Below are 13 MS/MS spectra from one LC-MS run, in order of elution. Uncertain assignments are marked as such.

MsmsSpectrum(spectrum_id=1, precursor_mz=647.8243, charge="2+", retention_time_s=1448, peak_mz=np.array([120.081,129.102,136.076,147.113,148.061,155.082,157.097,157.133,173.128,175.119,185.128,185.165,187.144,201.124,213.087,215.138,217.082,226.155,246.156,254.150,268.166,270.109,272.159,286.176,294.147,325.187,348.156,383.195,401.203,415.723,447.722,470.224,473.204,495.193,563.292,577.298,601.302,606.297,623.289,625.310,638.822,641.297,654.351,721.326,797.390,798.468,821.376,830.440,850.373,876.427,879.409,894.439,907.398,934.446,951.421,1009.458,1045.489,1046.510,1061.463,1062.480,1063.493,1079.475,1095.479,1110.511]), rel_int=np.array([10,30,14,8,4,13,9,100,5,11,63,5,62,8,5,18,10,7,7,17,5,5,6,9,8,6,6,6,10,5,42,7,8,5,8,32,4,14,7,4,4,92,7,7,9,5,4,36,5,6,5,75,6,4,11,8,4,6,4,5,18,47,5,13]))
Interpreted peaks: 147.11 [y1 +K], 473.20 [y3 +YM(diox)], 641.30 [y5 +PA], 797.39 [y7 +GV], 894.44 [y8 +P], 447.72 [y8(2+)], 1009.46 [y9 +D], 1110.51 [y10 +T], 185.13 [b2 +AI], 286.18 [b3 +T], 401.20 [b4 +D], 654.35 [b7 +PGV], 129.10 [y1-H2O], 268.17 [b3-H2O], 383.20 [b4-H2O], 157.13 [a2], 155.08 [internal-PG], 157.10 [internal-GV], 187.14 [internal-IT-CO], 213.09 [internal-DP], 215.14 [internal-IT], 217.08 [internal-TD], 254.15 [internal-PGV], 270.11 [internal-DPG], 325.19 [internal-GVPA], 495.19 [internal-PAYM(diox)], 136.08 [imm(Y)]
Candidates, best first:
1. AITDPGVPAYM(diox)K (fairly high)
Elemental formula: C57H91N13O19S | Calculated monoisotopic mass: 1293.6275 Da | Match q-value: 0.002 | Neutral mass: 1293.634 Da | Order not fixed by the main ion series: A1-I2, G6-V7, P8-A9, Y10-M11

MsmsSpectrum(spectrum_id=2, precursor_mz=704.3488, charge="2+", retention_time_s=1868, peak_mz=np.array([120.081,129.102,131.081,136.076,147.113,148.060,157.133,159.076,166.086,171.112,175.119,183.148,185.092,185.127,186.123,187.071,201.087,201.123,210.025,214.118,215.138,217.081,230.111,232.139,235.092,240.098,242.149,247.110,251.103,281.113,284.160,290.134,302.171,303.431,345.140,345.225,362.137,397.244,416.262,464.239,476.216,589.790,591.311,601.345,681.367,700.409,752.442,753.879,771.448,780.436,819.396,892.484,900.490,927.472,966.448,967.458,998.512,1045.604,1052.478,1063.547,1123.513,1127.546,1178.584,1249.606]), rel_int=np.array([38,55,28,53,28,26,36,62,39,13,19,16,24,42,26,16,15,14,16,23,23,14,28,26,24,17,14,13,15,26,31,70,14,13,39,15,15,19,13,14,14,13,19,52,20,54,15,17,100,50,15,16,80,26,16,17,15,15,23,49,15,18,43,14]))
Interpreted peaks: 175.12 [y1 +R], 232.14 [y2 +G], 345.23 [y3 +L], 416.26 [y4 +A], 601.35 [y6 +NA], 700.41 [y7 +V], 771.45 [y8 +A], 900.49 [y9 +E], 1063.55 [y10 +Y], 1178.58 [y11 +D], 589.79 [y11(2+)], 1249.61 [y12 +A], 159.08 [b2 +SA], 230.11 [b3 +A], 345.14 [b4 +D], 131.08 [a2], 242.15 [internal-ALG], 136.08 [imm(Y)]
Candidates, best first:
1. SAADYEAVNAALGR (low)
2. SAADYEAVNAAIGR (low)
The I/L forms fit the peaks equally well.
Neutral mass: 1406.683 Da

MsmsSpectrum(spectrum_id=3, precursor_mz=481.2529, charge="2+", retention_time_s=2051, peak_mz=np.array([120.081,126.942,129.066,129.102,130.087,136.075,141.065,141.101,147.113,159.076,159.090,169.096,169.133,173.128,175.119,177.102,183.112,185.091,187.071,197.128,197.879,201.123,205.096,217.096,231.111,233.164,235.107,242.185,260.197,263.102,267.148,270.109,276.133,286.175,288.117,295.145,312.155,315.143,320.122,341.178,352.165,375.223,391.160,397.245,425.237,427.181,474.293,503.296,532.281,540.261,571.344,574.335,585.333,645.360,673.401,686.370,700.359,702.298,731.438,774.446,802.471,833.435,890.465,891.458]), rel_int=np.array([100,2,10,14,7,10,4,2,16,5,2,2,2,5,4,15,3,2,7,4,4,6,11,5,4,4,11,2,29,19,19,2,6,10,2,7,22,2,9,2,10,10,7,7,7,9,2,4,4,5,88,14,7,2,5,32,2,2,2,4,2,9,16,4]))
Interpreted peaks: 147.11 [y1 +K], 260.20 [y2 +I], 375.22 [y3 +D], 474.29 [y4 +V], 571.34 [y5 +P], 286.18 [y5(2+)], 686.37 [y6 +D], 833.44 [y7 +F], 890.47 [y8 +G], 129.07 [b2 +AG], 276.13 [b3 +F], 391.16 [b4 +D], 702.30 [b7 +PVD], 129.10 [y1-H2O], 130.09 [y1-NH3], 242.19 [y2-H2O], 169.13 [internal-PV-CO], 177.10 [internal-GF-CO], 197.13 [internal-PV], 205.10 [internal-GF], 235.11 [internal-FD-CO], 263.10 [internal-FD], 312.16 [internal-DPV], 320.12 [internal-GFD], 425.24 [internal-PVDI], 427.18 [internal-DPVD], 120.08 [imm(F)]
Candidates, best first:
1. AGFDPVDIK (medium)
Neutral mass: 960.491 Da

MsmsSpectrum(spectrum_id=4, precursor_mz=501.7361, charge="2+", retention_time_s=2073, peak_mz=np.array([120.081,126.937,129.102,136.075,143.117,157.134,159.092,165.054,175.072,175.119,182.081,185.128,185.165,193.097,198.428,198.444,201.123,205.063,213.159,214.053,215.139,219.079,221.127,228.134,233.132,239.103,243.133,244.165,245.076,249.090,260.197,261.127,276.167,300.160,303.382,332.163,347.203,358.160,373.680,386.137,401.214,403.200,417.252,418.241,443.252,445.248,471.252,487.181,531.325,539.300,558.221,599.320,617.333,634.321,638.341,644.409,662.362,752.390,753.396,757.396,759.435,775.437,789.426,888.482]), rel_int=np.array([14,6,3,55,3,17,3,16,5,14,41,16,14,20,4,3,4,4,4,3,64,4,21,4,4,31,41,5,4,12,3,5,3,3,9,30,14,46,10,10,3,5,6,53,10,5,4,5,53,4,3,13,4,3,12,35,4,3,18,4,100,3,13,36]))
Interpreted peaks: 182.08 [y1 +Y], 239.10 [y2 +G], 386.14 [y3 +M(ox)], 487.18 [y4 +T], 558.22 [y5 +A], 201.12 [b2 +IS], 332.16 [b3 +M], 445.25 [b4 +L], 617.33 [b6 +AT], 599.32 [b6-H2O], 757.40 [b8-CH4SO], 417.25 [a4], 403.20 [internal-SMLA], 136.08 [imm(Y)]
Candidates, best first:
1. ISMLATM(ox)GY (high)
Elemental formula: C43H71N9O14S2 | Calculated monoisotopic mass: 1001.4562 Da | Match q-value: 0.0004 | Neutral mass: 1001.458 Da | Cleavage: one end was not made by the enzyme | Order not fixed by the main ion series: I1-S2

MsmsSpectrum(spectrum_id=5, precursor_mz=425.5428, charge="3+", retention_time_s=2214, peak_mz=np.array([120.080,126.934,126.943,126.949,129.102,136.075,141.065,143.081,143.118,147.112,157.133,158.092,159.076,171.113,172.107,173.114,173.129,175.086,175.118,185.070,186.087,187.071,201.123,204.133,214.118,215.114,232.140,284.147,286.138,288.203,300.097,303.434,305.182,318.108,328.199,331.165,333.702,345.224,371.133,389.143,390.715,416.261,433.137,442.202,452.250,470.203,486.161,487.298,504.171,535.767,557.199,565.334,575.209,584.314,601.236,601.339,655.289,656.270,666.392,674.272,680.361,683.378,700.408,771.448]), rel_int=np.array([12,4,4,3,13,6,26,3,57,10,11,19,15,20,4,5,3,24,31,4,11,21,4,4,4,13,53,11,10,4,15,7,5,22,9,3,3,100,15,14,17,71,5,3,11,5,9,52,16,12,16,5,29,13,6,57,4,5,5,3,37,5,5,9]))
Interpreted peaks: 175.12 [y1 +R], 232.14 [y2 +G], 345.22 [y3 +I], 173.11 [y3(2+)], 416.26 [y4 +A], 487.30 [y5 +A], 601.34 [y6 +N], 700.41 [y7 +V], 771.45 [y8 +A], 187.07 [b2 +AD], 389.14 [b3 +W(ox)], 504.17 [b4 +D], 575.21 [b5 +A], 674.27 [b6 +V], 158.09 [y1-NH3], 215.11 [y2-NH3], 328.20 [y3-NH3], 584.31 [y6-NH3], 683.38 [y7-NH3], 535.77 [y10-H2O(2+)], 371.13 [b3-H2O], 486.16 [b4-H2O], 557.20 [b5-H2O], 656.27 [b6-H2O], 159.08 [a2], 143.08 [internal-AA], 143.12 [internal-AV-CO], 171.11 [internal-AV], 186.09 [internal-NA], 214.12 [internal-VN], 286.14 [internal-DAV], 318.11 [internal-DW(ox)], 433.14 [internal-DW(ox)D]
Candidates, best first:
1. ADW(ox)DAVNAAIGR (low)
2. ADW(ox)DAVNAALGR (low)
The I/L forms fit the peaks equally well.
Neutral mass: 1273.607 Da

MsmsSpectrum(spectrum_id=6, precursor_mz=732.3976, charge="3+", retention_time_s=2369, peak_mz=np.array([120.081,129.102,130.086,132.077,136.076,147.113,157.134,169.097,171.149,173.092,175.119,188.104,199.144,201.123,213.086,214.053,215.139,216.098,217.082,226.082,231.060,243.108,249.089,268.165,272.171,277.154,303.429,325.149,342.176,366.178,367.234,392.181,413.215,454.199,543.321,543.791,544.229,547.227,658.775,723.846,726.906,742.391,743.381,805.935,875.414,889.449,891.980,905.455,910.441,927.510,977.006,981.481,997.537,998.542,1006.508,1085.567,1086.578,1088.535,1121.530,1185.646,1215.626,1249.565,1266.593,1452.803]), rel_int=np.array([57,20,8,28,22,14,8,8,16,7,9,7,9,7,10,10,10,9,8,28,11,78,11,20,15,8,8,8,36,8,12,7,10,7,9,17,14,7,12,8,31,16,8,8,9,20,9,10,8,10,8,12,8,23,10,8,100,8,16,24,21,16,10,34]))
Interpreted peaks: -
Candidates, best first: no peptide assigned
Neutral mass: 2194.171 Da

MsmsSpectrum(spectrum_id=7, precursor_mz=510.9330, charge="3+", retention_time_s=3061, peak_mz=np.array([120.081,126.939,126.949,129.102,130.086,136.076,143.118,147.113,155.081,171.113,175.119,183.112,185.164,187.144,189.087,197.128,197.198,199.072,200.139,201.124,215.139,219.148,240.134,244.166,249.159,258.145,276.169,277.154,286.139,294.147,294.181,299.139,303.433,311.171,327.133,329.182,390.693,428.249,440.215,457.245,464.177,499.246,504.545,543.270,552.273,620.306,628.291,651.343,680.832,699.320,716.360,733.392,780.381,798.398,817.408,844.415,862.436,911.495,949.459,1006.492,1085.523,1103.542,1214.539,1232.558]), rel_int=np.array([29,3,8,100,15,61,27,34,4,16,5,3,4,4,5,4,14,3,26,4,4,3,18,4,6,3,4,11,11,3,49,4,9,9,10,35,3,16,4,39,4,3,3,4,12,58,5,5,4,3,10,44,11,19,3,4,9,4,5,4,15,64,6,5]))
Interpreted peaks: 147.11 [y1 +K], 294.18 [y2 +F], 457.25 [y3 +Y], 620.31 [y4 +Y], 733.39 [y5 +L], 862.44 [y6 +E], 949.46 [y7 +S], 1006.49 [y8 +G], 1103.54 [y9 +P], 552.27 [y9(2+)], 680.83 [y11(2+) +KD(me)], 716.36 [y12(2+) +A], 171.11 [b2 +VA], 428.25 [b4 +KD(me)], 798.40 [b8], 911.50 [b9 +L], 129.10 [y1-H2O], 130.09 [y1-NH3], 276.17 [y2-H2O], 277.15 [y2-NH3], 440.22 [y3-NH3], 844.42 [y6-H2O], 1085.52 [y9-H2O], 543.27 [y9-H2O(2+)], 651.34 [b7-H2O], 780.38 [b8-H2O], 390.69 [b8-H2O(2+)], 143.12 [a2], 155.08 [internal-PG], 200.14 [internal-AK], 258.15 [internal-KD(me)], 299.14 [internal-YY-CO], 327.13 [internal-YY], 329.18 [internal-AKD(me)], 120.08 [imm(F)], 136.08 [imm(Y)]
Candidates, best first:
1. VAKD(me)PGSELYYFK (low)
2. VAK(me)DPGSELYYFK (very low)
The peaks do not settle the modification site.
Neutral mass: 1529.777 Da

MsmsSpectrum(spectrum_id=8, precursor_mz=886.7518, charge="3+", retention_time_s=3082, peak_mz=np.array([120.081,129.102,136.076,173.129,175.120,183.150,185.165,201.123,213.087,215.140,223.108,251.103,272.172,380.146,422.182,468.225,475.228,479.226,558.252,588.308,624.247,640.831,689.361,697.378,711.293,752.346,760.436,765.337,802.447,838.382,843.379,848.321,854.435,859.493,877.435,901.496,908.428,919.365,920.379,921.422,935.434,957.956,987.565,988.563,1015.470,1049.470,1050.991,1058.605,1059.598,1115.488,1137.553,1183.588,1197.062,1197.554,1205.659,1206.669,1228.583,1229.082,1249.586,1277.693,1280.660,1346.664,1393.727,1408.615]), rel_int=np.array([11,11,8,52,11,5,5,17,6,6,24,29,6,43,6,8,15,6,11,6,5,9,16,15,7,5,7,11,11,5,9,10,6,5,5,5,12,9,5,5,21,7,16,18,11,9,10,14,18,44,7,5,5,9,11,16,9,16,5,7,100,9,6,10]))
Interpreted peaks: 175.12 [y1 +R], 838.38 [y8], 935.43 [y9 +P], 468.23 [y9(2+)], 1408.62 [y13], 711.29 [b6], 921.42 [b8 +PI], 1049.47 [b9 +Q], 1249.59 [b11 +LS], 1346.66 [b12 +P], 120.08 [imm(F)], 136.08 [imm(Y)]
Candidates, best first:
1. HTTPNC(cam)PIQLSPDFNPSGGANYNR picked at isotope +1 (medium)
2. VAIFFATQGAMDELRDSSGC(cam)RGGGR (very low)
Different peptides fit this precursor.
Neutral mass: 2657.234 Da (M+1 peak)

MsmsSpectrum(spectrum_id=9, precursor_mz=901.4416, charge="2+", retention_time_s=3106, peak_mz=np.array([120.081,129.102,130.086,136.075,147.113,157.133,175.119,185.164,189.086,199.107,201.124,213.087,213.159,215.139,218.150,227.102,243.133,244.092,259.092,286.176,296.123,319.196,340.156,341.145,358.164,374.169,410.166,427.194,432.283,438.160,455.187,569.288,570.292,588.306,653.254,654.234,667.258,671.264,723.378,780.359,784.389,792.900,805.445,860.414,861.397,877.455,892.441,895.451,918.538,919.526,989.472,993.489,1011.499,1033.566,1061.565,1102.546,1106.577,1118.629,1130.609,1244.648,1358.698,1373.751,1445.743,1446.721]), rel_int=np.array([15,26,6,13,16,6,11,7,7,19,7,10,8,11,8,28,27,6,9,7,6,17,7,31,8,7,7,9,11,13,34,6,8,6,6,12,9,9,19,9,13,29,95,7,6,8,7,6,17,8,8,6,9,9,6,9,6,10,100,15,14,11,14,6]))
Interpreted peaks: 147.11 [y1 +K], 218.15 [y2 +A], 319.20 [y3 +T], 432.28 [y4 +L], 805.45 [y7 +PFE], 918.54 [y8 +I], 1033.57 [y9 +D], 1130.61 [y10 +P], 1244.65 [y11 +N], 1358.70 [y12 +N], 792.90 [y14(2+) +PE], 671.26 [b6], 129.10 [y1-H2O], 130.09 [y1-NH3], 201.12 [y2-NH3], 784.39 [y14-NH3(2+)], 296.12 [b3-H2O], 653.25 [b6-H2O], 654.23 [b6-NH3], 189.09 [a2], 199.11 [internal-TP], 213.09 [internal-PD], 215.14 [internal-LT], 227.10 [internal-PE], 243.13 [internal-EL], 244.09 [internal-EN], 286.18 [internal-LTA], 341.15 [internal-PEN], 374.17 [internal-PFE], 455.19 [internal-PENN], 570.29 [internal-PDIPF], 588.31 [internal-PFELT], 120.08 [imm(F)]
Candidates, best first:
1. DTPENNPDIPFELTAK picked at isotope +1 (high)
Elemental formula: C79H121N19O29 | Calculated monoisotopic mass: 1799.8578 Da | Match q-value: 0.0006 | Neutral mass: 1800.869 Da (M+1 peak) | Order not fixed by the main ion series: D1-T2, P3-E4, P10-E12

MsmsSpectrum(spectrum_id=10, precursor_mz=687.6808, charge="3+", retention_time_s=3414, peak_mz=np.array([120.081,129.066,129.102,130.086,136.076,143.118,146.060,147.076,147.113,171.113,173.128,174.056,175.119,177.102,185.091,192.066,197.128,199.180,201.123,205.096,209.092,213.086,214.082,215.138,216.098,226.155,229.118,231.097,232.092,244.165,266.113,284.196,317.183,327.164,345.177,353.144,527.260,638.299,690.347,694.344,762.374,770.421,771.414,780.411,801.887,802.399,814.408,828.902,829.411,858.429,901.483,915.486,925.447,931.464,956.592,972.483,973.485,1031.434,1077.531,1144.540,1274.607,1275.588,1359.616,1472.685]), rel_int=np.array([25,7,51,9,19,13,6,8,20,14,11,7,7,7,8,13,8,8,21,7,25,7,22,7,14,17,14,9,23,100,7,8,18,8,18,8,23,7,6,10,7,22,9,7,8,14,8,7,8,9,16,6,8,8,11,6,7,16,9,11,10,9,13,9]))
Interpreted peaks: 147.11 [y1 +K], 244.17 [y2 +P], 770.42 [y6], 1274.61 [y12], 694.34 [y13(2+) +L], 801.89 [y15(2+) +SQ], 858.43 [y16(2+) +L], 232.09 [b3 +SSG], 345.18 [b4 +L], 129.10 [y1-H2O], 130.09 [y1-NH3], 226.16 [y2-H2O], 527.26 [y4-H2O], 925.45 [y8-NH3], 214.08 [b3-H2O], 327.16 [b4-H2O], 147.08 [a2], 317.18 [a4], 284.20 [internal-GLL]
Candidates, best first:
1. SSGLLSQLGSTSGDPKWDPK picked at isotope +1 (fairly high)
Elemental formula: C89H142N24O32 | Calculated monoisotopic mass: 2059.0222 Da | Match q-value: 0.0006 | Neutral mass: 2060.021 Da (M+1 peak) | Order not fixed by the main ion series: S1-G3, S6-Q7, G9-D14, P15-D18

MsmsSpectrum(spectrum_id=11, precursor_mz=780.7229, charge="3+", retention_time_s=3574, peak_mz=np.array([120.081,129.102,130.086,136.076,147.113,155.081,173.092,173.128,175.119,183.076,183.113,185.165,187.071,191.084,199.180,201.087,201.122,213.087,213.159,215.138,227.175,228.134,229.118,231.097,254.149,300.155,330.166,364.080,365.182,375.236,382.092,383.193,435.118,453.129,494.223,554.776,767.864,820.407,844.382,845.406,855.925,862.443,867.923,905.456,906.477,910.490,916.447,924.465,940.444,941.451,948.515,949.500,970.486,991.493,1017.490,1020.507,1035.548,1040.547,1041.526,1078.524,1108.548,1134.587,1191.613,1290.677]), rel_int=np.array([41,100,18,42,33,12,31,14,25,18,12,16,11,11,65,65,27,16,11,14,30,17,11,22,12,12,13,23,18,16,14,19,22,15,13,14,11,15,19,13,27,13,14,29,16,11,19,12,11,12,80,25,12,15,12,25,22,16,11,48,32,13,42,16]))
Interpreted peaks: 147.11 [y1 +K], 862.44 [y7], 991.49 [y8 +E], 1078.52 [y9 +S], 1191.61 [y10 +I], 1290.68 [y11 +V], 820.41 [y14(2+) +DSF], 855.93 [y15(2+) +A], 905.46 [y16(2+) +V], 1020.51 [y18(2+) +TE], 201.09 [b2 +EA], 300.16 [b3 +V], 129.10 [y1-H2O], 130.09 [y1-NH3], 183.08 [b2-H2O], 383.19 [b4-H2O], 173.09 [a2], 330.17 [internal-VTE], 120.08 [imm(F)]
Candidates, best first:
1. EAVTEVADSFVISEDEKTLEK picked at isotope +1 (high)
Elemental formula: C101H163N23O40 | Calculated monoisotopic mass: 2338.1428 Da | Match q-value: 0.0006 | Neutral mass: 2339.147 Da (M+1 peak) | Order not fixed by the main ion series: E1-A2, T4-E5, D8-F10, D15-E20

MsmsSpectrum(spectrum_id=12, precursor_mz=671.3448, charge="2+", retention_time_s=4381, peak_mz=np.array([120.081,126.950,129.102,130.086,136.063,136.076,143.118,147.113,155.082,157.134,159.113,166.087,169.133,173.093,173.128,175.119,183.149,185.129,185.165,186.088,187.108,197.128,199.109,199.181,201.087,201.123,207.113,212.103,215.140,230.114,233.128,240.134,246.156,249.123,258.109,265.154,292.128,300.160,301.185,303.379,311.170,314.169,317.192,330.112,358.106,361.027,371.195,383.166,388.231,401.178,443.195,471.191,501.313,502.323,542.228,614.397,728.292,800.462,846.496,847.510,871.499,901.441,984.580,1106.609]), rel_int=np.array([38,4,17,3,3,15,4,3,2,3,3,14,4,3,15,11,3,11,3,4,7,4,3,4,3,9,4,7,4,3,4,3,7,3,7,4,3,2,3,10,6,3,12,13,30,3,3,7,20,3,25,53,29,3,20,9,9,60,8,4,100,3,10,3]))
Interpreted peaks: 175.12 [y1 +R], 246.16 [y2 +A], 317.19 [y3 +A], 388.23 [y4 +A], 501.31 [y5 +I], 614.40 [y6 +I], 800.46 [y8 +EG], 871.50 [y9 +A], 984.58 [y10 +I], 358.11 [b3 +C(pyrocam)DV], 471.19 [b4 +I], 542.23 [b5 +A], 728.29 [b7 +EG], 330.11 [a3], 443.20 [a4], 157.13 [internal-IA-CO], 173.09 [internal-AE-CO], 185.13 [internal-IA], 201.09 [internal-AE], 258.11 [internal-AEG], 314.17 [internal-IAE], 371.20 [internal-IAEG]
Candidates, best first:
1. C(pyrocam)DVIAEGIIAAAR (medium)
Neutral mass: 1340.675 Da

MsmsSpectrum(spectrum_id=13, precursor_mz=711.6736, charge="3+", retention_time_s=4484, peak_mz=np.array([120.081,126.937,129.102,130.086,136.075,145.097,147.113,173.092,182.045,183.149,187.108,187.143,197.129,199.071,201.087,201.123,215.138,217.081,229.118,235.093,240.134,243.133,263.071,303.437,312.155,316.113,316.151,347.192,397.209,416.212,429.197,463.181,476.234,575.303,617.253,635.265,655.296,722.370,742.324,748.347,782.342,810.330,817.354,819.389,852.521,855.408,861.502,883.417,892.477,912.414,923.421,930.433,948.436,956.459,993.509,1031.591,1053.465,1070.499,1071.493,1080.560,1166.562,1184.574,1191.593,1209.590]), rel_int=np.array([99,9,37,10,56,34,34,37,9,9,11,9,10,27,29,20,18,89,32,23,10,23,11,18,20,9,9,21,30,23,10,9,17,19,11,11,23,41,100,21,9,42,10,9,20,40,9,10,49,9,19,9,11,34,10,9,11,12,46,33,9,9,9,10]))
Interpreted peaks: 147.11 [y1 +K], 347.19 [y3 +AE], 476.23 [y4 +E], 575.30 [y5 +V], 722.37 [y6 +F], 892.48 [y8 +GL], 993.51 [y9 +T], 1080.56 [y10 +S], 1209.59 [y11 +E], 263.07 [b2 +DM(ox)], 810.33 [b7], 923.42 [b8 +I], 129.10 [y1-H2O], 130.09 [y1-NH3], 1191.59 [y11-H2O], 199.07 [b2-CH4SO], 782.34 [a7], 429.20 [internal-VEAE], 120.08 [imm(F)], 136.08 [imm(Y)]
Candidates, best first:
1. DM(ox)GVEYVIESTGLFVEAEK picked at isotope +1 (high)
Elemental formula: C94H146N20O34S | Calculated monoisotopic mass: 2131.0031 Da | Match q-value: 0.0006 | Neutral mass: 2131.999 Da (M+1 peak) | Order not fixed by the main ion series: D1-M2, G3-V7, G12-L13, A17-E18

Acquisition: The proteins had been digested by trypsin. The technique used to fragment the peptides was HCD.